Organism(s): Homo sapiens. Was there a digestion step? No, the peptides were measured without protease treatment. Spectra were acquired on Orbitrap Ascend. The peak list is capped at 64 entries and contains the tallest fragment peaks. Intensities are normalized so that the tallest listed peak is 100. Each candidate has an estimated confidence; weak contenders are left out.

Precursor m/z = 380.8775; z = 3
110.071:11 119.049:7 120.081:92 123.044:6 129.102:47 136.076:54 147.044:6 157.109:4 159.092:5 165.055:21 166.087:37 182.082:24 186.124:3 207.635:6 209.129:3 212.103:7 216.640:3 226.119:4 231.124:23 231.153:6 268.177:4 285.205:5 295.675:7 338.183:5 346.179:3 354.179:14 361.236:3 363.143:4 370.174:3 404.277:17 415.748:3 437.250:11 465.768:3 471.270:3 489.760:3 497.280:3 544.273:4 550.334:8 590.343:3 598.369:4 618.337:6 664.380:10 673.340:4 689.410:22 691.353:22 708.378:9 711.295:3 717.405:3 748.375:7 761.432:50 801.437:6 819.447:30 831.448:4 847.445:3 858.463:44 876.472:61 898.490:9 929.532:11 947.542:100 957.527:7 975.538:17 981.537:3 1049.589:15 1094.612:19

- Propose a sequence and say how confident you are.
  RKFGSDKGVF
Assignment confidence: confident, 99%

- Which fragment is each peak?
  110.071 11 n/a
119.049 7 n/a
120.081 92 imm. F
123.044 6 n/a
129.102 47 n/a
136.076 54 n/a
147.044 6 n/a
157.109 4 n/a
159.092 5 n/a
165.055 21 n/a
166.087 37 y_1
182.082 24 n/a
186.124 3 n/a
207.635 6 b_3-H2O 2+
209.129 3 n/a
212.103 7 n/a
216.640 3 b_3 2+
226.119 4 n/a
231.124 23 n/a
231.153 6 n/a
268.177 4 b_2-NH3
285.205 5 b_2
295.675 7 n/a
338.183 5 n/a
346.179 3 b_6 2+
354.179 14 n/a
361.236 3 n/a
363.143 4 n/a
370.174 3 n/a
404.277 17 a_3
415.748 3 n/a
437.250 11 n/a
465.768 3 n/a
471.270 3 n/a
489.760 3 n/a
497.280 3 n/a
544.273 4 n/a
550.334 8 n/a
590.343 3 n/a
598.369 4 n/a
618.337 6 n/a
664.380 10 n/a
673.340 4 b_6-H2O
689.410 22 n/a
691.353 22 b_6
708.378 9 n/a
711.295 3 n/a
717.405 3 n/a
748.375 7 n/a
761.432 50 n/a
801.437 6 b_7-H2O
819.447 30 b_7
831.448 4 n/a
847.445 3 n/a
858.463 44 b_8-H2O
876.472 61 b_8
898.490 9 n/a
929.532 11 n/a
947.542 100 a_9
957.527 7 b_9-H2O
975.538 17 b_9
981.537 3 n/a
1049.589 15 n/a
1094.612 19 n/a
Probably co-isolated: LKHPNIVRY, 3+, precursor 380.56. Ions: y_1 182.08, y_2 338.18, y_3 437.25, y_4 550.33, b_5 590.34, y_5 664.38, y_6 761.43, y_7 898.49